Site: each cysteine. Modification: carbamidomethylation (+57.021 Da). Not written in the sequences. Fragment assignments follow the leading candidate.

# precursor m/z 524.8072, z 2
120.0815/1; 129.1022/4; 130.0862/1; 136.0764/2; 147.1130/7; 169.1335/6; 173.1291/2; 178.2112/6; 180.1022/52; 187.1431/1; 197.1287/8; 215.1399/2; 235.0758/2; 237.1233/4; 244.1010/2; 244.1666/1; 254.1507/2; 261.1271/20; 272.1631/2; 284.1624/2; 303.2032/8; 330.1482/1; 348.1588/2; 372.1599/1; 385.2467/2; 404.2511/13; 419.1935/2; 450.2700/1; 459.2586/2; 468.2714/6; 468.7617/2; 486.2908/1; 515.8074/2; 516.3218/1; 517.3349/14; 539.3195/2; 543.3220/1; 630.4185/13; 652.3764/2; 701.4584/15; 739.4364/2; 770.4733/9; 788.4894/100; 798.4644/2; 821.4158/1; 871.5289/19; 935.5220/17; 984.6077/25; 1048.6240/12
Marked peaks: 788.49 [y(8)], 261.13 [b(2)], 871.53 [y(9)-64], 935.52 [y(9)], 701.46 [y(7)], 517.33 [y(5)], 404.25 [y(4)], 630.42 [y(6)], 770.47 [y(8)-18], 303.20 [y(3)], 197.13 [b(2)-64], 147.11 [y(1)], 129.10 [y(1)-18], 254.15 [int SAI-18], 348.16 [b(3)], 215.14 [int LT], 419.19 [b(4)], 459.26 [y(9)-18^2+], 272.16 [int SAI], 515.81 [prec-18^2+], 739.44 [b(8)-64], 235.08 [int M[Oxidation]S], 385.25 [int SAIL], 284.16 [b(3)-64], 130.09 [y(1)-17], 330.15 [b(3)-18], 187.14 [int LT-28]
Top hit: LM[Oxidation]SAILTGVK (prob. 99%)
Modifications: oxidation on M2
Elemental formula: C46H85N11O14S
Calculated monoisotopic mass: 1047.5998 Da
Precursor mass error: +0.0 ppm

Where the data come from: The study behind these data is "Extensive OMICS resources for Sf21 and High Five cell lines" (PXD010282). Species in the dataset: Spodoptera frugiperda and Trichoplusia ni. Recorded for this sample: strain: High Five; material: cells; extract: tryptic peptides, high pH reversed-phase prefractionated; method: MaxQuant Andromeda peak list, HCD FTMS. The peptides result from digestion with trypsin. Peaks come from MaxQuant's processed lists, in which most multiply charged fragments are given as 1+.